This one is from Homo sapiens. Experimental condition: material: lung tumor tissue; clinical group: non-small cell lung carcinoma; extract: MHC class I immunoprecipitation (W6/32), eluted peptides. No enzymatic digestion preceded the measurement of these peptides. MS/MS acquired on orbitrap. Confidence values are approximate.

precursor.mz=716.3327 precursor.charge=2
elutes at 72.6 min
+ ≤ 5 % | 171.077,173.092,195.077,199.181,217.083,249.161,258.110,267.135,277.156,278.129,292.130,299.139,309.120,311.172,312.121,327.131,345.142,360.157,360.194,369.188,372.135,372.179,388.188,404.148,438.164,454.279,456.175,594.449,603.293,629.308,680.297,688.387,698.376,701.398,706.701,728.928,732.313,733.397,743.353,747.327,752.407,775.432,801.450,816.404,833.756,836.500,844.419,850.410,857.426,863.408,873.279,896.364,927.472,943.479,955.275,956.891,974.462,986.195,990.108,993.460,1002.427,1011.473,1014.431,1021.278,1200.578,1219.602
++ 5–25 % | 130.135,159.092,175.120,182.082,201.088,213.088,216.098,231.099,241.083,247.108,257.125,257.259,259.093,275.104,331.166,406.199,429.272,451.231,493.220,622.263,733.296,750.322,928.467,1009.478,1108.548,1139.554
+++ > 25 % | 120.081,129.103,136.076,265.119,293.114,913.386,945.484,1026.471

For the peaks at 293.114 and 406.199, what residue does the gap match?
The two peaks differ by 113.085; this matches leucine or isoleucine (L/I), residue mass 113.084.

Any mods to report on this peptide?
The answer is no.

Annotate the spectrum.
175.120 -> y1 +R; 278.129 -> y2 +C; 493.220 -> y4 +SQ; 622.263 -> y5 +E; 750.322 -> y6 +Q; 913.386 -> y7 +Y; 1139.554 -> y9 +LI; 293.114 -> b2 +EY; 406.199 -> b3 +L; 732.313 -> y6-H2O; 733.296 -> y6-NH3; 896.364 -> y7-NH3; 275.104 -> b2-H2O; 388.188 -> b3-H2O; 265.119 -> a2; 216.098 -> internal SQ; 217.083 -> internal ES; 249.161 -> internal YL-CO; 258.110 -> internal QE; 277.156 -> internal YL; 292.130 -> internal YQ; 327.131 -> internal QES-H2O; 345.142 -> internal QES; 136.076 -> imm. Y

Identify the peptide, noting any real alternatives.
EYLIYQESQCR
Reliability: almost certain

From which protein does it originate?
Protein mono-ADP-ribosyltransferase PARP3 (PARP3, Q9Y6F1), residues 514 to 524.

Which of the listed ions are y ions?
y1, y2, y4, y5, y6, y7 and y9.

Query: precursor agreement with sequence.
The computed m/z is 716.3323; the error is therefore +0.6 ppm.

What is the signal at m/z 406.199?
m/z 406.199, ion b3, the first 3 residues (EYL), charge 1+.